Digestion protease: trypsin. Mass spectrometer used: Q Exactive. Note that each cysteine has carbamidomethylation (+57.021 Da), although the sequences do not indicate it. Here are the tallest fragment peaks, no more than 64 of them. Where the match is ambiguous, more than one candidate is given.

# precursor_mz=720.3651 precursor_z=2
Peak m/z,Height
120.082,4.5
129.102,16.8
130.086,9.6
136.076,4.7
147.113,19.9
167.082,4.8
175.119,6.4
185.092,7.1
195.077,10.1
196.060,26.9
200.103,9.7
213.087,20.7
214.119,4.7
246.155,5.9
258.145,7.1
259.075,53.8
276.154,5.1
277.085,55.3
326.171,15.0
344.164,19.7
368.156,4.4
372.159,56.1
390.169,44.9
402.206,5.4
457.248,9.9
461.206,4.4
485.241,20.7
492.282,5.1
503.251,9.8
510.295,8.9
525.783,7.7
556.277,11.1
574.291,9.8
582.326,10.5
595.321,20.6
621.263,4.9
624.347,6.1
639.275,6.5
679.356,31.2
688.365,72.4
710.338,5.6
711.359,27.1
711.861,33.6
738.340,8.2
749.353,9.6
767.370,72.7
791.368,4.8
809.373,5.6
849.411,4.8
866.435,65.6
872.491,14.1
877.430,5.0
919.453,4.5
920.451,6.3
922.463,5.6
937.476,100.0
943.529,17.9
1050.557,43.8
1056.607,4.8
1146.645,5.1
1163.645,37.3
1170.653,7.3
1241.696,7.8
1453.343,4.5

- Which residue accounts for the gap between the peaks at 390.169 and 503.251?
  The distance between the peaks is 113.082, which fits the residue mass of leucine or isoleucine (L/I), 113.084.

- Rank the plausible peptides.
  EM[+15.9949]LLAVGDRYEK
Estimated confidence: confident
Lower-ranked matches: none found

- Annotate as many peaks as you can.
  {"y1-H2O": 129.102, "y1-NH3": 130.086, "immonium Y": 136.076, "y1": 147.113, "b2-CH4SO": 213.087, "y2-H2O": 258.145, "b2-H2O": 259.075, "y2": 276.154, "b2": 277.085, "b3-CH4SO": 326.171, "b3-H2O": 372.159, "b3": 390.169, "b4-H2O": 485.241, "b4": 503.251, "b5-CH4SO": 510.295, "y9(2+)": 525.783, "b5-H2O": 556.277, "b5": 574.291, "y10(2+)": 582.326, "y4": 595.321, "prec-CH4SO(2+)": 688.365, "prec-H2O(2+)": 711.359, "prec-H2O(2+)+i": 711.861, "y6-H2O": 749.353, "y6": 767.370, "y7-NH3": 849.411, "y7": 866.435, "y8-NH3": 920.451, "y8": 937.476, "y9": 1050.557, "y10": 1163.645}